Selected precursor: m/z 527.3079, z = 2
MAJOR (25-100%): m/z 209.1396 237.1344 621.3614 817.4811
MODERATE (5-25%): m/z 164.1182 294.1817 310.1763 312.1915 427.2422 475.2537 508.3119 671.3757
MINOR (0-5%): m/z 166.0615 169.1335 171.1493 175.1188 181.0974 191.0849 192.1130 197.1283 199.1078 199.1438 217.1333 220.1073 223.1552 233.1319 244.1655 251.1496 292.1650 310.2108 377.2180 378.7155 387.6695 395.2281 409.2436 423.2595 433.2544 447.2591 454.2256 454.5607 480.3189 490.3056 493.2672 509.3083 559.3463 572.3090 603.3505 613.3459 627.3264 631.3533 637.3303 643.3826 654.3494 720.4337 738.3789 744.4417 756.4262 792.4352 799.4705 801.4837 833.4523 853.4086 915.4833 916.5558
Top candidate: HVPVPTLYK
Confidence: 99%
Modifications: none
Formula: C51H80N12O12
Theoretical neutral mass: 1052.6019 Da
Precursor mass error: -0.6 ppm
Explained intensity: 79%
Bond coverage: 6 of 8
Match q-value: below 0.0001
What each peak is: 209.1396: a2, 817.4811: y7, 237.1344: b2, 621.3614: y5, 508.3119: PVPTL internal, 310.1763: y2, 312.1915: PTL internal, 671.3757: PVPTLY internal, 294.1817: PVP internal, 475.2537: PTLY internal, 169.1335: VP-CO internal, 197.1283: VP internal, 423.2595: y3, 395.2281: PVPT internal, 603.3505: y5-H2O, 916.5558: y8, 720.4337: y6, 199.1078: PT internal, 744.4417: b7, 181.0974: PT-H2O internal, 613.3459: b6-H2O, 631.3533: b6, 292.1650: y2-H2O, 409.2436: y7 2+, 217.1333: b4 2+, 433.2544: b4, 799.4705: y7-H2O

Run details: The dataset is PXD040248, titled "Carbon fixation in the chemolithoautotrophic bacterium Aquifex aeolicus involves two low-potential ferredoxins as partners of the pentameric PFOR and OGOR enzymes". The material is from Aquifex aeolicus. Experimental condition: strain: VF5; material: cells; medium: SME mineral medium with thiosulfate under H2/CO2; time: late exponential phase; extract: total protein extract (5% SDS), S-Trap digestion. The protease used was trypsin. The spectra come from Q Exactive, and fragmentation was by HCD.